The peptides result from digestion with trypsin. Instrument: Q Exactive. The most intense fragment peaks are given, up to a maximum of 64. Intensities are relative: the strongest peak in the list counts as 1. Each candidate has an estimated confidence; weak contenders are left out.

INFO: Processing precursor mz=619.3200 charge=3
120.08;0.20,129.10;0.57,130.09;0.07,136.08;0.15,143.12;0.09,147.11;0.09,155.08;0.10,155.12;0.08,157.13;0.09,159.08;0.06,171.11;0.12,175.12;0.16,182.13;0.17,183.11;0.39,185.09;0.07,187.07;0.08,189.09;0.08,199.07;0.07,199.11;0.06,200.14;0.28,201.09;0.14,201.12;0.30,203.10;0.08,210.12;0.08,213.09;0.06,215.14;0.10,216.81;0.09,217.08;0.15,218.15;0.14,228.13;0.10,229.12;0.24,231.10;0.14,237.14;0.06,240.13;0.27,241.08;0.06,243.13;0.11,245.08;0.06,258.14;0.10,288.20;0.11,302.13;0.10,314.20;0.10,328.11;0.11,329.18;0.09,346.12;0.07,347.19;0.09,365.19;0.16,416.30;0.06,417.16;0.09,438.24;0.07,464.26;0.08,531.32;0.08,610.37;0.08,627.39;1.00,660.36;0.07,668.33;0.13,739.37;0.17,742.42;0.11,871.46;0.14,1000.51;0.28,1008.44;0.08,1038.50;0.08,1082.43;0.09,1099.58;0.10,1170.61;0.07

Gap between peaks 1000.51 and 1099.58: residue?
The gap is 99.07, which matches valine (V), residue mass 99.07.

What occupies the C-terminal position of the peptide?
Arginine, written R.

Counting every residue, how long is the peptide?
It contains 16 residues.

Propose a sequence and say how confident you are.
{"QVLDTEAVEEDPNKLR": "very strong, 99%"}

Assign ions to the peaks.
mz,ion
175.12,y1
288.20,y2
416.30,y3
627.39,y5
314.20,y5^2+
742.42,y6
871.46,y7
1000.51,y8
1099.58,y9
1170.61,y10
228.13,b2
610.37,y5-NH3
210.12,b2-H2O
438.24,b4-H2O
668.33,b6-H2O
739.37,b7-H2O
200.14,a2
302.13,int(TEA)
328.11,int(DTE-H2O)
346.12,int(DTE)
417.16,int(DTEA)

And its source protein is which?
26S proteasome non-ATPase regulatory subunit 12 (AA0117_g11870, A0A4Q4N318, Alternaria alternata), residues 274 to 289; it is shared, with other genes numbering 1.

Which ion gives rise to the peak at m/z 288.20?
The identity of the m/z 288.20 peak is y2: the last 2 residues (LR), charge 1+.

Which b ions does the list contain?
b2.